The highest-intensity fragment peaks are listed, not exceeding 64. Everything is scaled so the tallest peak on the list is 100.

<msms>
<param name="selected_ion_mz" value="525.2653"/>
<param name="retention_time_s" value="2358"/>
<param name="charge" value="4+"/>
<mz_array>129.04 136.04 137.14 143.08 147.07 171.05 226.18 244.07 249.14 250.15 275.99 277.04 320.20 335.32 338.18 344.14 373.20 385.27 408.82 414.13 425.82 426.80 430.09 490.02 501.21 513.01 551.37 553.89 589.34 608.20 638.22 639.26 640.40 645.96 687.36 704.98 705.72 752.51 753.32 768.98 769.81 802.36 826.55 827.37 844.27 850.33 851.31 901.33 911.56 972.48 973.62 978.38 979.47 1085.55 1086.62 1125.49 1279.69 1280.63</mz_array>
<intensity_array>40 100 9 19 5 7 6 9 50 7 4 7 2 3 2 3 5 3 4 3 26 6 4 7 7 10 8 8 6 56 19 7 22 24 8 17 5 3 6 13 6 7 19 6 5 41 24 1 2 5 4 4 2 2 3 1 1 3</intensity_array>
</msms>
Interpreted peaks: y2 +RY = 338.18; y3 +Y = 501.21; y4 +H = 638.22; y5 +D = 753.32; y6 +P = 850.33; y6²⁺ = 425.82; y7 +K = 978.38; y8 +F = 1125.49; y10 +GP = 1279.69; y10²⁺ = 640.40; y11²⁺ +E = 704.98; y12²⁺ +K = 768.98; y12³⁺ = 513.01; y13²⁺ +D = 826.55; y15²⁺ +GL = 911.56; y15³⁺ = 608.20; y16³⁺ +L = 645.96; b2 +YL = 277.04; b7-NH3 = 802.36; a2 = 249.14; immonium Y = 136.04; y4 M+1 = 639.26; y6 M+1 = 851.31; y7 M+1 = 979.47
Suggested sequence: YLGLDKEGPFKPDHYRY, firm
Mods: none | Theoretical neutral mass: 2097.0320 Da | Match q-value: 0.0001

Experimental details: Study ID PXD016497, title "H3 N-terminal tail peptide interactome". The sample analysed here came from Xenopus laevis. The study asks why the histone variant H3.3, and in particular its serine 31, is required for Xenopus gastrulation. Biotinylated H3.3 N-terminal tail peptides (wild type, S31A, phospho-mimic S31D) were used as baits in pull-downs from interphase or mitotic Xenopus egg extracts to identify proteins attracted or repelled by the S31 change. The proteins had been digested by trypsin. Which instrument and fragmentation? Orbitrap Fusion and HCD. MS2 resolution: low (0.5 m/z tolerance).